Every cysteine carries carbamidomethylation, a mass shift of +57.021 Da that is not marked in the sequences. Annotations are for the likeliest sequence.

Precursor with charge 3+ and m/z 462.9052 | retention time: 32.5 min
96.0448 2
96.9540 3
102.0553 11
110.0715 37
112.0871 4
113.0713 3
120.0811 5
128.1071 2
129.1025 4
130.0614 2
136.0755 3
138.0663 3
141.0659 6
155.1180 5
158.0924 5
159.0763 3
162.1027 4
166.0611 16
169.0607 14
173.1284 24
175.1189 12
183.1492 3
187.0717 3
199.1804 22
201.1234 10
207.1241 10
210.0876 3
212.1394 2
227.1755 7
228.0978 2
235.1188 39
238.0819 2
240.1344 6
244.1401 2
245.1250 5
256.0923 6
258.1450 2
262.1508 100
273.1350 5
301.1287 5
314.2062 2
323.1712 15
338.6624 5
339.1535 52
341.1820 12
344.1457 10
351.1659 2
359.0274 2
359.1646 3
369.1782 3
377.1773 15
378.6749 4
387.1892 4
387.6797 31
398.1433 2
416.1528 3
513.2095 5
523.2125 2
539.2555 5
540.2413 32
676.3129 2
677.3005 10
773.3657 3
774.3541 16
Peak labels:
mz,ion
102.0553,a1
110.0715,imm H
112.0871,imm R-NH3
136.0755,imm Y
158.0924,y1-NH3
159.0763,a2
169.0607,b2-H2O
173.1284,internal SL-CO
175.1189,y1
187.0717,b2
199.1804,internal LL-CO
201.1234,internal SL
207.1241,internal PH-CO
227.1755,internal LL
235.1188,internal PH
240.1344,internal GSL-H2O
244.1401,y2-H2O
245.1250,y2-NH3
256.0923,b3-H2O
258.1450,internal GSL
262.1508,y2
273.1350,internal HY-CO
301.1287,internal HY
314.2062,internal SLL
339.1535,y5++
359.1646,y3-H2O
369.1782,b4-H2O
377.1773,y3
378.6749,y6-H2O++
387.1892,b4
387.6797,y6++
513.2095,internal PHYN[Deamidated]
523.2125,y4-NH3
540.2413,y4
677.3005,y5
774.3541,y6
Peptide call: EGSLLLPHYN[Deamidated]SR
Estimated confidence: tentative
Not ruled out: EGSILLPHYN[Deamidated]SR, tentative
Mass alone cannot separate the I and L versions.
Neutral mass: 1385.694 Da

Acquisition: Digestion of the proteins employed trypsin. Fragmentation method: HCD.